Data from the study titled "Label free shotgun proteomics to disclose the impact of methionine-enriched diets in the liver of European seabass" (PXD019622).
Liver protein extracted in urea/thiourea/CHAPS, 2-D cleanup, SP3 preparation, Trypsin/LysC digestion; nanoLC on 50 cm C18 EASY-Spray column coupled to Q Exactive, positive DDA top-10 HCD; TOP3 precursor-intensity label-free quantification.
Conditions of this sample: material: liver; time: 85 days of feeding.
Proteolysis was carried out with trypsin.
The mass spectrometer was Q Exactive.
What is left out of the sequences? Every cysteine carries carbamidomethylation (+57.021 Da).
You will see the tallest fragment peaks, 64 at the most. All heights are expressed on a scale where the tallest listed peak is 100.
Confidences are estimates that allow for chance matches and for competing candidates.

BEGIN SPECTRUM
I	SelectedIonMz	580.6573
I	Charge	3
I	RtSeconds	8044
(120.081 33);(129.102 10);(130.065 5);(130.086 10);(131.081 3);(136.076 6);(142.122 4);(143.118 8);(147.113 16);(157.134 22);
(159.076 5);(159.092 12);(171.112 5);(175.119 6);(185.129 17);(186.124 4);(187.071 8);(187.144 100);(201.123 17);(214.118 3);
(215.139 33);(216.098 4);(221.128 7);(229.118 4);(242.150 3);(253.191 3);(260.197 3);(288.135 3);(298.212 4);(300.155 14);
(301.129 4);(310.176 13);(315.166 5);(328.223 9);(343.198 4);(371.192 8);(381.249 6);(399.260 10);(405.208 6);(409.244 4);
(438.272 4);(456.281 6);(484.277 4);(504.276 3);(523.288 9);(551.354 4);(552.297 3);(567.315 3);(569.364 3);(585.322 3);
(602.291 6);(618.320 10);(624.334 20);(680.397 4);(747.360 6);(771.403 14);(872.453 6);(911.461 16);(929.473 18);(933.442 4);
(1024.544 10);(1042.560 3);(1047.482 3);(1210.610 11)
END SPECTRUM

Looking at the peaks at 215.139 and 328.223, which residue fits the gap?
With a residue mass of 113.084, leucine or isoleucine (L/I) matches the gap of 113.084.

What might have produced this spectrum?
TILAIGELGTFTNVYK [secure, 98%]

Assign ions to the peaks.
immonium F: 120.081
y1-H2O: 129.102
y1-NH3: 130.086
GT-CO internal: 131.081
immonium Y: 136.076
IG-CO internal: 143.118
y1: 147.113
LA-CO internal: 157.134
GT internal: 159.076
IG internal: 171.112
LA internal: 185.129
NV-CO internal: 186.124
GE internal: 187.071
a2: 187.144
NV internal: 214.118
b2: 215.139
TN internal: 216.098
AIG internal: 242.150
ILA internal: 298.212
IGE internal: 300.155
y2: 310.176
TNV internal: 315.166
b3: 328.223
AIGE internal: 371.192
b4-H2O: 381.249
b4: 399.260
y3: 409.244
y4: 523.288
b6-H2O: 551.354
b6: 569.364
y5: 624.334
b7-H2O: 680.397
y6: 771.403
y7: 872.453
y8-H2O: 911.461
y8: 929.473
y9-H2O: 1024.544
y9: 1042.560
y11-H2O: 1210.610

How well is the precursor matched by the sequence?
The theoretical m/z is 580.6575, which gives an error of -0.3 ppm.

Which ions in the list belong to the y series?
y1, y2, y3, y4, y5, y6, y7, y8 and y9.